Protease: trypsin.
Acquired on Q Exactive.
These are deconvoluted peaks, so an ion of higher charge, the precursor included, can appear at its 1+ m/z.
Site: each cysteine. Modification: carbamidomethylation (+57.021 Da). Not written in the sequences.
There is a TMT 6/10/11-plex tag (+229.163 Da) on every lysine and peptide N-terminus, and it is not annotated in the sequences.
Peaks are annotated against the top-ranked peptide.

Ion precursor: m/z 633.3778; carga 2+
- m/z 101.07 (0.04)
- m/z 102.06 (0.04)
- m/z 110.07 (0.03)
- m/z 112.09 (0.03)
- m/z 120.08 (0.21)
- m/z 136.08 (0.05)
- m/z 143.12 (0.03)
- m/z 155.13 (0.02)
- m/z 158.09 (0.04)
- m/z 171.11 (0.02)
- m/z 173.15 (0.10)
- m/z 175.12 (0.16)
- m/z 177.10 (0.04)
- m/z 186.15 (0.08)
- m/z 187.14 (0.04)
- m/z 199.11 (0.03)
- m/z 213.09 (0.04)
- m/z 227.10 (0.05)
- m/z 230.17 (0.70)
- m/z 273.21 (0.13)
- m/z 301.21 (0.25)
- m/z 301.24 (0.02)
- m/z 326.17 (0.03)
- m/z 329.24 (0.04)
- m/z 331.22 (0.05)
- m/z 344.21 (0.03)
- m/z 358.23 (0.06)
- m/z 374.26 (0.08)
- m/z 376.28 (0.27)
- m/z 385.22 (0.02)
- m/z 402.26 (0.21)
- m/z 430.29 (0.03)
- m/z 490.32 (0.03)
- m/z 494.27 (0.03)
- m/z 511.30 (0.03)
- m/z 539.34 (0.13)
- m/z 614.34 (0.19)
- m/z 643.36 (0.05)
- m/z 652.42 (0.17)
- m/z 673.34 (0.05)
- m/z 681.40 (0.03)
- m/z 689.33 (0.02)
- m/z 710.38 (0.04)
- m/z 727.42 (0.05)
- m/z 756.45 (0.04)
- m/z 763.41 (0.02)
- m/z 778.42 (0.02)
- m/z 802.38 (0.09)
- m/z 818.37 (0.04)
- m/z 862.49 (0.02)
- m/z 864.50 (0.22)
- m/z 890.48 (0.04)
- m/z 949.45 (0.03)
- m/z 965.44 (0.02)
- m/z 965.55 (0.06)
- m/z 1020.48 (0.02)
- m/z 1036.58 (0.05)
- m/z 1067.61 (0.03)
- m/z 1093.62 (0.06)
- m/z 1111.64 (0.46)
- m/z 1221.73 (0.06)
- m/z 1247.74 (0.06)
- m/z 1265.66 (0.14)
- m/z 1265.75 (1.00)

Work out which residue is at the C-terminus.
The residue is lysine (K).

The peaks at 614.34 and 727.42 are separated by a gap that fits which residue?
Difference 113.08, in line with leucine or isoleucine (L/I) (residue mass 113.08).

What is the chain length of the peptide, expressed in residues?
7 residues.

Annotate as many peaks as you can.
136.08 → immonium Y
230.17 → whole tag
273.21 → a(1)
301.21 → b(1)
326.17 → int. PDI
374.26 → a(2)
376.28 → y(1)
402.26 → b(2)
539.34 → y(2)
614.34 → b(4)
652.42 → y(3)
727.42 → b(5)
862.49 → a(6)
864.50 → y(5)
890.48 → b(6)
965.55 → y(6)
1265.75 → parent

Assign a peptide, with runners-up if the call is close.
ATPDIYK, 0.95

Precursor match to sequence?
Referenced to the computed m/z of 633.3789, the error is -1.8 ppm.

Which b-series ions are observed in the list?
b1, b2, b4, b5 and b6.

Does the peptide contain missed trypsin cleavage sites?
It has none.

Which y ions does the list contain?
y1, y2, y3, y5 and y6.